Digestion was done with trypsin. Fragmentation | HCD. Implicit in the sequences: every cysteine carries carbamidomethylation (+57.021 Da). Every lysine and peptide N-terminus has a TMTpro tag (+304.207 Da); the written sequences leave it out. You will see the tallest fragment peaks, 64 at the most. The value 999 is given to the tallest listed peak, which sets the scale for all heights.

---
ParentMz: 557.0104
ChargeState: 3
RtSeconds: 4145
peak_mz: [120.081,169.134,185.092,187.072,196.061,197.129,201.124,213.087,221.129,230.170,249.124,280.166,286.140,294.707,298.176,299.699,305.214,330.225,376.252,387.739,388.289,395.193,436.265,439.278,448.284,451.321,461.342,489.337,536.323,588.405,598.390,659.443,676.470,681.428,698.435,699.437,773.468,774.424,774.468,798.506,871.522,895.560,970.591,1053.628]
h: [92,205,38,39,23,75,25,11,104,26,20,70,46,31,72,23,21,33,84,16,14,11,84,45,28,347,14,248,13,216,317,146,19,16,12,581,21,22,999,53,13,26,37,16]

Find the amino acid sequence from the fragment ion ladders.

From precursor m/z 557.0104 and charge 3+, the neutral mass comes to 1668.009 Da.

Start at 19.018 (water plus a proton) and follow the y series from the C-terminus:
y1 451.321: +432.303 = K(+304.21)
y2 598.390: +147.069 = F
y3 699.437: +101.047 = T
y4 798.506: +99.069 = V
y5 895.560: +97.054 = P
Subtract the last y ion from the whole peptide (MH+): 773.46 = an unresolved gap

We read the b series from the N-terminus, starting from a proton (1.007):
b1 376.252: +375.245 = A with the terminal +304.21
b2 489.337: +113.085 = L/I
b3 588.405: +99.068 = V
b4 659.443: +71.038 = A
b5 774.468: +115.025 = D
b6 871.522: +97.054 = P
b7 970.591: +99.069 = V
Interval from the last b ion to the full peptide (MH+ less H2O): 680.42 = an unresolved gap

Peptide match AIVADPVTFK; calc. mass 1668.011 Da. Caveat: nothing in these steps tells L from I.

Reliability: very strong
Ions assigned: 120.081 F immonium, 169.134 int. PV-CO, 185.092 int. DP-CO, 187.072 int. AD, 197.129 int. PV, 201.124 int. VT, 213.087 int. DP, 221.129 int. TF-CO, 249.124 int. TF, 280.166 int. PVT-H2O, 286.140 int. VAD, 298.176 int. PVT, 299.699 y2++, 305.214 whole tag, 376.252 b1, 439.278 y5-H2O++, 448.284 y5++, 451.321 y1, 461.342 a2, 489.337 b2, 588.405 b3, 598.390 y2, 659.443 b4, 681.428 y3-H2O, 699.437 y3, 774.468 b5, 798.506 y4, 871.522 b6, 895.560 y5, 970.591 b7, 1053.628 b8-H2O